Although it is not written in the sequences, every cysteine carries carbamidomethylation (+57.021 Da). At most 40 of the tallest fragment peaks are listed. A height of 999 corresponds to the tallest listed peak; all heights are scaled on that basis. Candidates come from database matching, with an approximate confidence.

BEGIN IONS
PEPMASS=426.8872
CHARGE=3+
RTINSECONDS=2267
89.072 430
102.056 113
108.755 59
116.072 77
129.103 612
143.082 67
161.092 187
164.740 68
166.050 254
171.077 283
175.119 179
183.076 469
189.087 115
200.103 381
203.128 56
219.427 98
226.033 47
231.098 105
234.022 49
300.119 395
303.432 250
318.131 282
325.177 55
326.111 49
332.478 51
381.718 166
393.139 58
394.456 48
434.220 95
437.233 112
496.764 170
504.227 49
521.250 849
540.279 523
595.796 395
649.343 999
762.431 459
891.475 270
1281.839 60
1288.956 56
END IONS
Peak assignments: 175.119 is y1, 434.220 is y3, 521.250 is y4, 649.343 is y5, 325.177 is y5++, 762.431 is y6, 381.718 is y6++, 891.475 is y7, 496.764 is y8++, 540.279 is y9++, 200.103 is b2, 504.227 is y4-NH3, 437.233 is y7-H2O++, 595.796 is y10-NH3++, 183.076 is b2-NH3, 161.092 is internal ST-CO, 171.077 is internal ST-H2O, 189.087 is internal ST, 231.098 is internal TE, 300.119 is internal STE-H2O, 318.131 is internal STE, 102.056 is E immonium
Potential peptides:
#1 AQSTEIKSQMR, near certain, 99%
Formula: C51H91N17O19S
Calculated monoisotopic mass: 1277.6398 Da
Explained intensity: 74%
Cleavages seen: 8 of 10
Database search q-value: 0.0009
Protein's organism: Drosophila virilis

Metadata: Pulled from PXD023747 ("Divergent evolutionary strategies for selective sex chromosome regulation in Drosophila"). Sample: Drosophila virilis. Sample details: treatment: FLAG-only control pull-down; extract: anti-FLAG affinity purification, on-bead tryptic digest. Proteolysis: trypsin. Which instrument and fragmentation? Q Exactive HF and HCD.